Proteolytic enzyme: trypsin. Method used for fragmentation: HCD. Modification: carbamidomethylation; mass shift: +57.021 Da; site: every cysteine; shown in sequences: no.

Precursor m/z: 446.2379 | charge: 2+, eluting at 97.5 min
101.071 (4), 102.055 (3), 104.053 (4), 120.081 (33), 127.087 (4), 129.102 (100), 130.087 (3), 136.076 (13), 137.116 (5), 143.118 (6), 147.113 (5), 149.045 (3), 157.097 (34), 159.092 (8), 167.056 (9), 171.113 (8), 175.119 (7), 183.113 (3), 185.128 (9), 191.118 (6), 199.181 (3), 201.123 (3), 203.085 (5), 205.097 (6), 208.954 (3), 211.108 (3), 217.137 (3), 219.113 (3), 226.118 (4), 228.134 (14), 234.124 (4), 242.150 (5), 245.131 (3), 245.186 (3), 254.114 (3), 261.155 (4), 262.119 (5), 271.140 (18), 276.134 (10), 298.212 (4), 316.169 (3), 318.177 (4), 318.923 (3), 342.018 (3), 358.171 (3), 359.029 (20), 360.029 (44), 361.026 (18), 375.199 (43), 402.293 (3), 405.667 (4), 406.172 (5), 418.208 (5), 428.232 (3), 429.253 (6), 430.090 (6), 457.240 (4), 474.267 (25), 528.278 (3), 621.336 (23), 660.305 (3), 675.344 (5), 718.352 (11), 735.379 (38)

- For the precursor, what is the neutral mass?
  Evaluating 2 × (m/z − 1.00728) gives 890.461 Da.

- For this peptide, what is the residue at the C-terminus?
  K, that is, lysine.

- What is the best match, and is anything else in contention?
  (carb)-INFVGGNK 99%

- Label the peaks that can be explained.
  m/z 147.113: y1
m/z 261.155: y2
m/z 318.177: y3
m/z 375.199: y4
m/z 474.267: y5
m/z 621.336: y6
m/z 735.379: y7
m/z 157.097: b1
m/z 271.140: b2
m/z 418.208: b3
m/z 130.087: y1-NH3
m/z 358.171: y4-NH3
m/z 457.240: y5-NH3
m/z 718.352: y7-NH3
m/z 254.114: b2-NH3
m/z 129.102: a1
m/z 234.124: int. NF-CO
m/z 262.119: int. NF
m/z 120.081: imm F